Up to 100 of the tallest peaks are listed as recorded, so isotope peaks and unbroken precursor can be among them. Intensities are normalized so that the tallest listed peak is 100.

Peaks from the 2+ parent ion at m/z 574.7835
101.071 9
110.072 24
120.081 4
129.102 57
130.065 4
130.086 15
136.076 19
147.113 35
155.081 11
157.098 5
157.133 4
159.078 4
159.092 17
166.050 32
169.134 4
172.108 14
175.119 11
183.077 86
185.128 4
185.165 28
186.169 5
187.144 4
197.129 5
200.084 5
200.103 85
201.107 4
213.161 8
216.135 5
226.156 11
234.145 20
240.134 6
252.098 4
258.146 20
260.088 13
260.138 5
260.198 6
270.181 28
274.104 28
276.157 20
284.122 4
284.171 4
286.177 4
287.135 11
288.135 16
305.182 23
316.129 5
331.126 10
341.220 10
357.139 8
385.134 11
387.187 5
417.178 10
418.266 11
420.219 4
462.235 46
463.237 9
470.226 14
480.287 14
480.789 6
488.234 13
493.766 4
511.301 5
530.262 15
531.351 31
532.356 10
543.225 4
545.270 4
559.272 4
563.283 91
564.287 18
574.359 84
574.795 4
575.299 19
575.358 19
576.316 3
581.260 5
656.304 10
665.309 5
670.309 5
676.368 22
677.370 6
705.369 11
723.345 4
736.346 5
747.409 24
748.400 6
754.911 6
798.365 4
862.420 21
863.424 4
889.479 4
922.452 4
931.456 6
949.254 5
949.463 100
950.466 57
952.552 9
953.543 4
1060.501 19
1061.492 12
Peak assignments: y1+ = 147.11; y2+ = 276.16; y3+ = 462.24; y4+ = 563.28; y5+ = 676.37; y6+ = 747.41; y8+ = 949.46; b2+ = 200.10; b3+ = 287.14; y1-H2O+ = 129.10; y1-NH3+ = 130.09; y2-H2O+ = 258.15; y4-H2O+ = 545.27; y8-H2O+ = 931.46; y9-NH3+ = 1060.50; y9-H2O++ = 530.26; b2-NH3+ = 183.08; b4-NH3+ = 385.13; b7-NH3+ = 670.31; a2+ = 172.11; internal AI-CO = 157.13; internal AI = 185.13; internal TW-CO = 260.14; internal SDA = 274.10; internal AIT = 286.18; internal TW = 288.14; internal WE = 316.13; internal QSD = 331.13; internal SDAI = 387.19; internal TWE = 417.18; Imm-Q = 101.07; Imm-W = 159.09; b2+ M+1 = 201.11; y3+ M+1 = 463.24; y4+ M+1 = 564.29; y5+ M+1 = 677.37; y8+ M+1 = 950.47
Shortlist: {"AQSDAITWEK": 0.99}
Formula: C50H77N13O18 | Matched intensity: 57% | Bonds covered: 8 of 9 | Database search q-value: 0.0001 | Precursor neutral mass: 1147.552 Da | Order not shown by the fragments: A1-Q2

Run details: The protein sample was treated with trypsin for digestion. Instrument used: Q Exactive.